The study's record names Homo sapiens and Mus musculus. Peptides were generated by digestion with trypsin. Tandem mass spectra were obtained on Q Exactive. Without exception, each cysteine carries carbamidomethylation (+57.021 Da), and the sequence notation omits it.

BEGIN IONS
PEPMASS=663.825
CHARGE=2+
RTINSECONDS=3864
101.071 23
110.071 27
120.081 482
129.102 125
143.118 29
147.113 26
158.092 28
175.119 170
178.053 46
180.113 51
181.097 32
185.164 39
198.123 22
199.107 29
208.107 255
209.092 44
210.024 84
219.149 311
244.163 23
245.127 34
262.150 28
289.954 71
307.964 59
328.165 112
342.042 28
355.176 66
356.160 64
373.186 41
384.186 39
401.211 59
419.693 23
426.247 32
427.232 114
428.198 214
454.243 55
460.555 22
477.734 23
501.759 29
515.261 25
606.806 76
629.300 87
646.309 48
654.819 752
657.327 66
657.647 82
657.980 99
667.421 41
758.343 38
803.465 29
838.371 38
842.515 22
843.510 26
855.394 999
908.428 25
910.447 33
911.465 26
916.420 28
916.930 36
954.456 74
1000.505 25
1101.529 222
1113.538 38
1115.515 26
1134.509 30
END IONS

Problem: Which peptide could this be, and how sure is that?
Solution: {"QPFVPENNPER": "99%"}

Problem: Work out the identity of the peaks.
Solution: a1 (101.07), F immonium (120.08), y1-NH3 (158.09), y1 (175.12), a2 (198.12), b2-H2O (208.11), b2-NH3 (209.09), int. PF (245.13), b3-H2O (355.18), b3-NH3 (356.16), b3 (373.19), y3-NH3 (384.19), y3 (401.21), y7-NH3²⁺ (419.69), y7²⁺ (428.20), b4-H2O (454.24), y8²⁺ (477.73), y4 (515.26), y5 (629.30), precursor-H2O²⁺ (654.82), y6 (758.34), y7-NH3 (838.37), y7 (855.39), b8-H2O (908.43), y8 (954.46), y9 (1101.53), b10-H2O (1134.51)

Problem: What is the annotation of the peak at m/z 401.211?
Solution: m/z 401.211: y3, the last 3 residues (PER), charge 1+.